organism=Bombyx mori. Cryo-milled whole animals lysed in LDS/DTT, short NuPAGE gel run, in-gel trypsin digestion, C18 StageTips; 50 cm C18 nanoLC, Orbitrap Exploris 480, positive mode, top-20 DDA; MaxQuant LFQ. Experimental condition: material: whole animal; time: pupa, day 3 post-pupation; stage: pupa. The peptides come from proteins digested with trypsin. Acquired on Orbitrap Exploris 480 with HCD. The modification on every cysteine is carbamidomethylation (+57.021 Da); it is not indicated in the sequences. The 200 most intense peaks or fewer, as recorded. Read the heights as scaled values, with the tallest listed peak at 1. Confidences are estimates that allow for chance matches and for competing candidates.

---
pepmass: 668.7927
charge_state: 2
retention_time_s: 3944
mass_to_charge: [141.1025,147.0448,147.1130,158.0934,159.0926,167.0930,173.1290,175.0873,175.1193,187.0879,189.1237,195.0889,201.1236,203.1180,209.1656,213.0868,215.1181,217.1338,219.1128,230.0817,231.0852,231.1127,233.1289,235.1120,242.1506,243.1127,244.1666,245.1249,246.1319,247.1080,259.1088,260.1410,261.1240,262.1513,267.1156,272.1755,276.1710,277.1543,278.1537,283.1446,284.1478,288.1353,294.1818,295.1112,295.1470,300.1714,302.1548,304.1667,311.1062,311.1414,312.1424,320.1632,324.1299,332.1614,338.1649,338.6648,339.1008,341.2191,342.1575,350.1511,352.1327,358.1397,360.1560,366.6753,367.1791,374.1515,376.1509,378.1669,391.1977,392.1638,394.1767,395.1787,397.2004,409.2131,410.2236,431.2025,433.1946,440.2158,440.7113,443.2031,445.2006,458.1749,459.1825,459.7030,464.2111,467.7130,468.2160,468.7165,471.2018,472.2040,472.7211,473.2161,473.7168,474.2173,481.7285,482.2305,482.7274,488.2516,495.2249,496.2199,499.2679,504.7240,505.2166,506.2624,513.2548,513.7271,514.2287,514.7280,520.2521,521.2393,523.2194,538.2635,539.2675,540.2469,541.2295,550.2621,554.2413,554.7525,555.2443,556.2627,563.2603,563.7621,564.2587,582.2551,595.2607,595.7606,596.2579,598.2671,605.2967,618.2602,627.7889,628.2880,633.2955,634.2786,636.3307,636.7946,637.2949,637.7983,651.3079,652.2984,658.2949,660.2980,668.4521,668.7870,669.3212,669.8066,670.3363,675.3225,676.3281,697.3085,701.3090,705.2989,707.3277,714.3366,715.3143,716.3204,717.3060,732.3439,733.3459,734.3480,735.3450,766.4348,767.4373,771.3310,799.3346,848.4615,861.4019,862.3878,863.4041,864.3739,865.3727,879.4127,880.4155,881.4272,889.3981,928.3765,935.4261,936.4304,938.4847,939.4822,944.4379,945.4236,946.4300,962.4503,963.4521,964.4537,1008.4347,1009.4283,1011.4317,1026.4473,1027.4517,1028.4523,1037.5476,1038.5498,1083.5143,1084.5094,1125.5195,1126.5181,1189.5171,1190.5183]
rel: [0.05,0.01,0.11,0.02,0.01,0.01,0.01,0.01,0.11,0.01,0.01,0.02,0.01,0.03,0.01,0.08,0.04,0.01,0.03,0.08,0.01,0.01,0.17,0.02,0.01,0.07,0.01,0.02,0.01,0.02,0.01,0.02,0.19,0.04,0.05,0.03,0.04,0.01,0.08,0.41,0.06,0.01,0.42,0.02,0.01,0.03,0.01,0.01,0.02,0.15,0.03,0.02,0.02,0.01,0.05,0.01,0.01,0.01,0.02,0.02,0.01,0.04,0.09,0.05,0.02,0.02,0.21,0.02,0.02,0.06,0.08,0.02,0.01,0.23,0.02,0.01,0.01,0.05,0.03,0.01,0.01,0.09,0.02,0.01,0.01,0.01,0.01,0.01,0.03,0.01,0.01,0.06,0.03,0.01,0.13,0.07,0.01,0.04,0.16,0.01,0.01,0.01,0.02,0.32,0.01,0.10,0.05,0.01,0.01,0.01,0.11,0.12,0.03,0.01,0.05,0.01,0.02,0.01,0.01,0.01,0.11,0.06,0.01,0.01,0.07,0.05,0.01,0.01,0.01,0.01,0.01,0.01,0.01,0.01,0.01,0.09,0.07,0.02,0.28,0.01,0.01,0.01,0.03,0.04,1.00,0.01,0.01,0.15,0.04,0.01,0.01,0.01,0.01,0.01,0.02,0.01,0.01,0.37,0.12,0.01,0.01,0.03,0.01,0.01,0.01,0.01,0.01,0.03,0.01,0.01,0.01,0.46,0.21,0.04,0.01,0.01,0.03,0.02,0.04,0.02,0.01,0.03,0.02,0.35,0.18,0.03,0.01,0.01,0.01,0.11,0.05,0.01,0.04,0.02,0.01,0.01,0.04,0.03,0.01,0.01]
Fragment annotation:
175.1193	y1 +R
262.1513	y2 +S
538.2635	y4 +EF
675.3225	y5 +H
338.1649	y5(2+)
732.3439	y6 +G
366.6753	y6(2+)
879.4127	y7 +F
1026.4473	y8 +M(+15.99)
513.7271	y8(2+)
1189.5171	y9 +Y
595.2607	y9(2+)
311.1414	b2 +FY
458.1749	b3 +M(+15.99)
928.3765	b7
158.0934	y1-NH3
245.1249	y2-NH3
520.2521	y4-H2O
521.2393	y4-NH3
658.2949	y5-NH3
714.3366	y6-H2O
715.3143	y6-NH3
861.4019	y7-H2O
862.3878	y7-NH3
431.2025	y7-H2O(2+)
962.4503	y8-CH4SO
1008.4347	y8-H2O
481.7285	y8-CH4SO(2+)
504.7240	y8-H2O(2+)
505.2166	y8-NH3(2+)
1125.5195	y9-CH4SO
563.2603	y9-CH4SO(2+)
394.1767	b3-CH4SO
598.2671	b5-CH4SO
864.3739	b7-CH4SO
1011.4317	b8-CH4SO
283.1446	a2
636.7946	p-CH4SO(2+)
324.1299	internal GHE
342.1575	internal FGH
352.1327	internal M(+15.99)FG
471.2018	internal FGHE
284.1478	a2 13C
312.1424	b2 13C
338.6648	y5(2+) 13C
367.1791	y6(2+) 13C
395.1787	b3-CH4SO 13C
459.1825	b3 13C
472.2040	internal FGHE 13C
482.2305	y8-CH4SO(2+) 13C
482.7274	y8-CH4SO(2+) 13C2
514.2287	y8(2+) 13C
514.7280	y8(2+) 13C2
539.2675	y4 13C
563.7621	y9-CH4SO(2+) 13C
564.2587	y9-CH4SO(2+) 13C2
595.7606	y9(2+) 13C
596.2579	y9(2+) 13C2
637.2949	p-CH4SO(2+) 13C
637.7983	p-CH4SO(2+) 13C2
676.3281	y5 13C
716.3204	y6-NH3 13C
733.3459	y6 13C
734.3480	y6 13C2
735.3450	y6 13C3
865.3727	b7-CH4SO 13C
880.4155	y7 13C
963.4521	y8-CH4SO 13C
964.4537	y8-CH4SO 13C2
1027.4517	y8 13C
1028.4523	y8 13C2
1126.5181	y9-CH4SO 13C
1190.5183	y9 13C
Top hit: FYM(+15.99)FGHEFSR
Confidence: very high
Mods: oxidation on M3
Molecular formula: C63H81N15O16S
Monoisotopic mass: 1335.5706 Da
Mass error: +0.2 ppm
Matched intensity: 46%
Cleavages seen: 9 of 9
Neutral mass: 1335.571 Da